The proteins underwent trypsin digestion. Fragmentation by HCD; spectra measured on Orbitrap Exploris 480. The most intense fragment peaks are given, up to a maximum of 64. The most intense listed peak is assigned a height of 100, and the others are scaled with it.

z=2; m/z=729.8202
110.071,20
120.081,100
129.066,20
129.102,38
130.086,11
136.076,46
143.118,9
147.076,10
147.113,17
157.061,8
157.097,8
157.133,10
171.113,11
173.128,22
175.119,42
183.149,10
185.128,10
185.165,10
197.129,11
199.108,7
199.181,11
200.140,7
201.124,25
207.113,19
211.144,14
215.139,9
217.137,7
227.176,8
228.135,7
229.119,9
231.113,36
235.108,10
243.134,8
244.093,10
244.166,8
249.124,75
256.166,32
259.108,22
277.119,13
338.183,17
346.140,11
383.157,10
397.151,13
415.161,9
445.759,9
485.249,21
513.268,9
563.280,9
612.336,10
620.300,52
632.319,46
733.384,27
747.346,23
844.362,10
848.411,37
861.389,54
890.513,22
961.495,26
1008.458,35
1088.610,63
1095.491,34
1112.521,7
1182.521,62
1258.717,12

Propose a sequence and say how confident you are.
1. EFSSFNDFFYR (high)

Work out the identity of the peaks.
120.081 -> imm. F, 136.076 -> imm. Y, 175.119 -> y1, 207.113 -> FS-CO internal, 235.108 -> FS internal, 249.124 -> a2, 259.108 -> b2-H2O, 277.119 -> b2, 338.183 -> y2, 346.140 -> b3-H2O, 485.249 -> y3, 632.319 -> y4, 747.346 -> y5, 844.362 -> y6-NH3, 861.389 -> y6, 1008.458 -> y7, 1095.491 -> y8, 1182.521 -> y9

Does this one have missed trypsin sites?
No site was missed.

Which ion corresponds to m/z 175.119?
Ion y1 is the peak at m/z 175.119: the last residue (R), charge 1+.

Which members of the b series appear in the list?
b2.

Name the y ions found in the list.
y1, y2, y3, y4, y5, y6, y7, y8 and y9.